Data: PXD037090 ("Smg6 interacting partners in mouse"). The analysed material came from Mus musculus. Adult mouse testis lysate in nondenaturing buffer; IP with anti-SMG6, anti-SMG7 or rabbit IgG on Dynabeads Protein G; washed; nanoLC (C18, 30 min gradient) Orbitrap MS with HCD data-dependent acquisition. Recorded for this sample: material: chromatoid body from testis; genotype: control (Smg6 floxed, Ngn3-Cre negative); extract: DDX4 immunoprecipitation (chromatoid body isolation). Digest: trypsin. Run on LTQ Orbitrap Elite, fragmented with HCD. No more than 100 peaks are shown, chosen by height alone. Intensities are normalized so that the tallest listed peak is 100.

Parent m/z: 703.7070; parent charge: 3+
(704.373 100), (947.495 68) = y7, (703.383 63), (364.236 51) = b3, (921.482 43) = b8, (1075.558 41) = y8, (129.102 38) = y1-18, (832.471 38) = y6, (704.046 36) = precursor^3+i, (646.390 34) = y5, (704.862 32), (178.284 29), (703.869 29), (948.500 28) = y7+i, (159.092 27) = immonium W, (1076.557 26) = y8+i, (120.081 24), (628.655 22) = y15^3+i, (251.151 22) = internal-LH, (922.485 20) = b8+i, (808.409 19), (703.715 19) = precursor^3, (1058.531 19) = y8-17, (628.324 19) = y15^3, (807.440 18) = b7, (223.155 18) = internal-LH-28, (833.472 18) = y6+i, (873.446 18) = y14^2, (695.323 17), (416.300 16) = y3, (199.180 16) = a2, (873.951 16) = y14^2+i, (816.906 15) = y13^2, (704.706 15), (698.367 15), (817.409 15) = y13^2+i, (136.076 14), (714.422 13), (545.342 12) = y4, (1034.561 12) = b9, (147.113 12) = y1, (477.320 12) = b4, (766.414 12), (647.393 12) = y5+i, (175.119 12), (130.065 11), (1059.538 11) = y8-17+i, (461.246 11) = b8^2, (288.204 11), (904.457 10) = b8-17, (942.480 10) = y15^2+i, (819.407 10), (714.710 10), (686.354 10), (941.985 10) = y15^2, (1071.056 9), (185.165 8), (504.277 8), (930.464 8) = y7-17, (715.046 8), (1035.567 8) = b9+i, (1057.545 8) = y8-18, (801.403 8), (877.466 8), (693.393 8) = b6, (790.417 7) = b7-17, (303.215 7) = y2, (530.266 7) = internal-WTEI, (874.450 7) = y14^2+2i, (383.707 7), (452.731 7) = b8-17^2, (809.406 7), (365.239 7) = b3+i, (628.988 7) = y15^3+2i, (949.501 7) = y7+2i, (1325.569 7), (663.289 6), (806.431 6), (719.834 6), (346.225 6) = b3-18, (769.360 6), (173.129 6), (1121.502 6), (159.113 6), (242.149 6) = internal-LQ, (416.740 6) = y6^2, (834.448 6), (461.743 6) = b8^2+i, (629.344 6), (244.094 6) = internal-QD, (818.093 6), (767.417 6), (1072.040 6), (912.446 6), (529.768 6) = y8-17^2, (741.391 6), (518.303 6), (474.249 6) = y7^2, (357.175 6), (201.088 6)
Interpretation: LLHITDNNLQDWTEIRK (confidence 99%)
PTMs: none
Formula: C93H149N27O29
Precursor error: -1.1 ppm
Intensity explained: 60%
Backbone bonds with an ion: 14 of 16
Residues whose order the peaks leave open: T5-D6